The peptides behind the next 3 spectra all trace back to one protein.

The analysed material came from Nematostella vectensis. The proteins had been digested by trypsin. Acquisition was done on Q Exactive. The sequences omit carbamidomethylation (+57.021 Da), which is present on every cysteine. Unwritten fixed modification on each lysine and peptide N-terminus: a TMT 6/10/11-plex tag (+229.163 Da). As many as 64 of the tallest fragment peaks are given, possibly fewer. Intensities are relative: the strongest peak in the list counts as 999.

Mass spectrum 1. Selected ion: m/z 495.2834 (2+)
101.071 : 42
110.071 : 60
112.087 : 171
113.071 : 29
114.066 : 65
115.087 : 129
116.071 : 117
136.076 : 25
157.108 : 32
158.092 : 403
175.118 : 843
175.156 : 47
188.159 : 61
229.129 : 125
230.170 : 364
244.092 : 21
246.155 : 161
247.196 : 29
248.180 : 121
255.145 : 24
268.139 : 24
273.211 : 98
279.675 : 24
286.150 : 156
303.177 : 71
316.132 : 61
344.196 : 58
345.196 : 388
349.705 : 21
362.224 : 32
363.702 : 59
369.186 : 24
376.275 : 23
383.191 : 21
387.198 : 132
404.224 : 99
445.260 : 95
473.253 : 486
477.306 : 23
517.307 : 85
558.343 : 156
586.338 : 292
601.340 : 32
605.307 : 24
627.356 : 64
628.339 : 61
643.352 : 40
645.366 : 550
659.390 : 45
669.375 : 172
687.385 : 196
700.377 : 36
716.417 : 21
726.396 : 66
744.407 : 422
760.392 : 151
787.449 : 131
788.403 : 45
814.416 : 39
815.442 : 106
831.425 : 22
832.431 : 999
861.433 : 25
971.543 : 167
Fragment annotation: y1+ +R = 175.118; y2+ +A = 246.155; y3+ +G = 303.177; y4+ +T = 404.224; y5+ +I = 517.307; y6+ +Q = 645.366; b1+ +D = 345.196; b2+ +Q = 473.253; b3+ +I = 586.338; b4+ +T = 687.385; b5+ +G = 744.407; b6+ +A = 815.442; y1-H2O+ = 157.108; y1-NH3+ = 158.092; y2-NH3+ = 229.129; y3-NH3+ = 286.150; y4-NH3+ = 387.198; y6-H2O+ = 627.356; y6-NH3+ = 628.339; b4-H2O+ = 669.375; b5-H2O+ = 726.396; a2+ = 445.260; a3+ = 558.343; a4+ = 659.390; a5+ = 716.417; a6+ = 787.449; immonium Q = 101.071; immonium R-NH3 = 112.087; intact tag = 230.170
Suggested sequence: DQITGAR (confidence 99%)

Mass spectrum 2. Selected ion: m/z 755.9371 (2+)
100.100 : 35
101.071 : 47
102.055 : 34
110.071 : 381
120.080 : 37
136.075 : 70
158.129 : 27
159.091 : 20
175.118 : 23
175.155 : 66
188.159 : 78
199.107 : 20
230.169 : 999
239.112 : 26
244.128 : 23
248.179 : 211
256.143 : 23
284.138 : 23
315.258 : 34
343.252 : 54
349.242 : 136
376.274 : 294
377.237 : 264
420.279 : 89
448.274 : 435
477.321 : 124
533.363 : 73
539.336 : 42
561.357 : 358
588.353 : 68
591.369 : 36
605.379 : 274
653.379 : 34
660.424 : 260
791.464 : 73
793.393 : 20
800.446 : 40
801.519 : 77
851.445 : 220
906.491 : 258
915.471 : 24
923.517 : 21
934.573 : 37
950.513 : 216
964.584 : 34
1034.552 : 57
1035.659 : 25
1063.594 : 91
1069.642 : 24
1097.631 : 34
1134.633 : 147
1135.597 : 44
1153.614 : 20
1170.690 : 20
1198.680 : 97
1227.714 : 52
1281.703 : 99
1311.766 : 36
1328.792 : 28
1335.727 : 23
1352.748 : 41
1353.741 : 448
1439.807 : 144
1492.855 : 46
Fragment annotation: y1+ +K = 376.274; y2+ +T = 477.321; y3+ +Q = 605.379; y5+ +MD = 851.445; y6+ +V = 950.513; y7+ +I = 1063.594; y8+ +A = 1134.633; b1+ +F = 377.237; b2+ +A = 448.274; b3+ +I = 561.357; b4+ +V = 660.424; b5+ +M = 791.464; b6+ +D = 906.491; b7+ +Q = 1034.552; b8+ +T = 1135.597; y3-NH3+ = 588.353; a1+ = 349.242; a2+ = 420.279; a3+ = 533.363; immonium Q = 101.071; immonium F = 120.080; intact tag = 230.169
Suggested sequence: FAIVMDQTK (confidence 99%)

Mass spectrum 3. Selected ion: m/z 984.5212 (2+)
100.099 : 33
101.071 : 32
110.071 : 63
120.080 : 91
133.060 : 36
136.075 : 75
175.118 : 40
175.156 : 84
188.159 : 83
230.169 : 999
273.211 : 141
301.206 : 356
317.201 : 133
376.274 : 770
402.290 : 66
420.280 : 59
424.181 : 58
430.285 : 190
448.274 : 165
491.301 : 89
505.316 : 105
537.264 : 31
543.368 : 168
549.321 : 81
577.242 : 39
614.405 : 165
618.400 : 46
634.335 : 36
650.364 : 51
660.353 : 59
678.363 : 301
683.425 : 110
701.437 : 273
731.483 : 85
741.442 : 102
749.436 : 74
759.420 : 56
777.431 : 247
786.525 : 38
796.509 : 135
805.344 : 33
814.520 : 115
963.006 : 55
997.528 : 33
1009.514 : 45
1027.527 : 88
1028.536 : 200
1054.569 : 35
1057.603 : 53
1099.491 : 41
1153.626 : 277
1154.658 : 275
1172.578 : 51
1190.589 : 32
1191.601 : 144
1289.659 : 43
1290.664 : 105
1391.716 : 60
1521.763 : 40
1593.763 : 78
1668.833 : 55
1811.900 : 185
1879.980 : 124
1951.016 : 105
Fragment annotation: y1+ +K = 376.274; y2+ +D = 491.301; y7+ = 1028.536; y8+ +Y = 1191.601; y9+ +V = 1290.664; y10+ +T = 1391.716; b1+ +A = 301.206; b2+ +F = 448.274; b4+ +ET = 678.363; b5+ +V = 777.431; b7+ +YS = 1027.527; b8+ +Y = 1190.589; b9+ +V = 1289.659; b4-H2O+ = 660.353; b5-H2O+ = 759.420; b7-H2O+ = 1009.514; b8-H2O+ = 1172.578; a1+ = 273.211; a2+ = 420.280; a3+ = 549.321; a4+ = 650.364; a5+ = 749.436; immonium F = 120.080; immonium Y = 136.075; intact tag = 230.169
Suggested sequence: AFETVYSYVTSDK (confidence 99%)

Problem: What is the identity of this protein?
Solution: Uncharacterized protein (NEMVEDRAFT_v1g239814, A7RPN4).

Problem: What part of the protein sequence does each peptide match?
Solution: AFETVYSYVTSDK (404-416), FAIVMDQTK (417-425), DQITGAR (448-454).

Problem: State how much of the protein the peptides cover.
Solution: That is 29 of 632 residues, so 5%.